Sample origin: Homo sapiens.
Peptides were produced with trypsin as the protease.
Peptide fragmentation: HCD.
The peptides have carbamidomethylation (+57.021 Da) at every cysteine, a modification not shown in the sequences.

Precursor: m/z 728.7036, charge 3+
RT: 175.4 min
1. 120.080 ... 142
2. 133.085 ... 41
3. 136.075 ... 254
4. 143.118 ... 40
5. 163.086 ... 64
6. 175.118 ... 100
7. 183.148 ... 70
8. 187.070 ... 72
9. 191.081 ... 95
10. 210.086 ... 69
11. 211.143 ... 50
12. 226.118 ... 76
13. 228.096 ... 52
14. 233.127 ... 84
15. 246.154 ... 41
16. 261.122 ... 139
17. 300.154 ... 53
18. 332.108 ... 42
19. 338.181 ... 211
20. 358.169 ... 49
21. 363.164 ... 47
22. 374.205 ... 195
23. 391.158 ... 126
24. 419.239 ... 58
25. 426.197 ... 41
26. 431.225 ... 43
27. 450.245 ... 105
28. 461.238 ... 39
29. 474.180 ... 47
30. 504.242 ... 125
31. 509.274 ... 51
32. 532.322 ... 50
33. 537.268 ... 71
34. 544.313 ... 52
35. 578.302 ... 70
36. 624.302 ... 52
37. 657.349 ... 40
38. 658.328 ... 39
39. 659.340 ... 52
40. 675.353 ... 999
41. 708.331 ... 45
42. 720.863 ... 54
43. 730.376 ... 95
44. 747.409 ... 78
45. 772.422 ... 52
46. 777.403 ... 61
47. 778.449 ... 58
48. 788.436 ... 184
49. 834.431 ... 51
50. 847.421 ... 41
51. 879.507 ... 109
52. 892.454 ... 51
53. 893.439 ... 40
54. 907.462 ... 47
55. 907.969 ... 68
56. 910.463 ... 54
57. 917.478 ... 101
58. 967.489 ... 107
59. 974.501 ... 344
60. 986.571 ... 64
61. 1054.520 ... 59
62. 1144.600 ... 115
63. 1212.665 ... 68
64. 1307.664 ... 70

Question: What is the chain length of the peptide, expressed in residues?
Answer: 19 residues in total.

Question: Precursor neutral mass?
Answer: 2183.089 Da, which is the difference m/z − 1.00728 multiplied by 3.

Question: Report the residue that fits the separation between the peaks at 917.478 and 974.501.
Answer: Spacing 57.023 -> glycine (G), residue mass 57.021.

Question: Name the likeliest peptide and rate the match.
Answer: (+43.01)-SPYLYPLYGLGELPQGFAR
Confidence in the match: 0.99

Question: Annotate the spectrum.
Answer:
ion	m/z
y1+ +R	175.118
y2+ +A	246.154
y4+ +GF	450.245
y5+ +Q	578.302
y6+ +P	675.353
y6++	338.181
y7+ +L	788.436
y8+ +E	917.478
y9+ +G	974.501
y11+ +GL	1144.600
y12+ +Y	1307.664
b2+ +(+43.01)-SP	228.096
b3+ +Y	391.158
b4+ +L	504.242
y6-NH3+	658.328
b2-H2O+	210.086
a3+	363.164
int. PL-CO	183.148
int. GE	187.070
int. PL	211.143
int. PQ	226.118
int. PY-CO	233.127
int. PY	261.122
int. LGE	300.154
int. PYL	374.205
int. PLYG	431.225
int. PYLY	537.268
int. PLYGL	544.313
immonium F	120.080
immonium Y	136.075